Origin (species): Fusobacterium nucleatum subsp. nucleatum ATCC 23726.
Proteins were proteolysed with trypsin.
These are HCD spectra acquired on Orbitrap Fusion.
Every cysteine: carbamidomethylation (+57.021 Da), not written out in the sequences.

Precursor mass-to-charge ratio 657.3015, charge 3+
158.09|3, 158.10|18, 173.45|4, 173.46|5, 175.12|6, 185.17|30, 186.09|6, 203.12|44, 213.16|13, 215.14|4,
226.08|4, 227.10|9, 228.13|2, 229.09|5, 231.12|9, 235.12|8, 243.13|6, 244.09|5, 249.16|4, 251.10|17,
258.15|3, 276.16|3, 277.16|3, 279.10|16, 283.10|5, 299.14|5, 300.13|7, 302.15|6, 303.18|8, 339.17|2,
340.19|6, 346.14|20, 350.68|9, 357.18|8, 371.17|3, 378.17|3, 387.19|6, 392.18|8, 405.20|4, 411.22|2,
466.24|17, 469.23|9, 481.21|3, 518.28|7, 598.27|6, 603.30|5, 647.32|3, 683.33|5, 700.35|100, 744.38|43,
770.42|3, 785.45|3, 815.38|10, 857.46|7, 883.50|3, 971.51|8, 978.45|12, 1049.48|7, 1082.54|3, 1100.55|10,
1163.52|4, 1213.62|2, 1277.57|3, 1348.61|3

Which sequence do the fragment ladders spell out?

Precursor m/z 657.3015 at 3+ works out to 1968.883 Da neutral mass.

Starting from water plus a proton (19.018), the y series reads from the C-terminus:
y1 175.12: +156.10 = R
y(n) 303.18: +128.06 = perhaps Q, or A + G (order unknown)
y(n) 466.24: +163.06 = Y
y(n) 603.30: +137.06 = H
y(n) 700.35: +97.05 = P
y(n) 815.38: +115.03 = D
y(n) 978.45: +163.07 = Y
y(n) 1049.48: +71.03 = A
y(n) 1163.52: +114.04 = N
y(n) 1277.57: +114.05 = N
y(n) 1348.61: +71.04 = A
Taking the last y ion from MH+ leaves 621.28 = a gap, left open

b series | from N-terminus | start H+ (1.007):
b2 231.12: +230.11 = perhaps M + V (order unknown)
b3 346.14: +115.02 = D

The complement of y 1348.61 lies 276.15 from b 346.14: perhaps L/I + Y (order unknown)

Combined: [230.11]D[276.15]ANNAYDPHY[128.06]R. These steps give only the mass of each gap.

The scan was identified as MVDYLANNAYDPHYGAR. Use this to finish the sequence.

Gap 230.11 -> MV (230.109)
Gap 276.15 -> YL (276.147)
Gap 128.06 -> GA (128.059)
Its calculated mass is 1968.879 Da, and the precursor gives 1968.883.

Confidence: almost certain, 99%
Fragment matches: 158.09 is y(1)-NH3 | 175.12 is y(1) | 186.09 is int(AN) | 203.12 is a(2) | 229.09 is int(NN) | 231.12 is b(2) | 235.12 is int(PH) | 249.16 is int(YL-CO) | 251.10 is int(DY-CO) | 277.16 is int(YL) | 279.10 is int(DY) | 300.13 is int(ANN) | 302.15 is y(5)++ | 303.18 is y(3) | 346.14 is b(3) | 350.68 is y(6)++ | 371.17 is int(ANNA) | 378.17 is int(VDY) | 392.18 is int(DYL) | 466.24 is y(4) | 481.21 is y(8)-NH3++ | 603.30 is y(5) | 683.33 is y(6)-NH3 | 700.35 is y(6) | 815.38 is y(7) | 978.45 is y(8) | 1049.48 is y(9) | 1163.52 is y(10) | 1277.57 is y(11) | 1348.61 is y(12)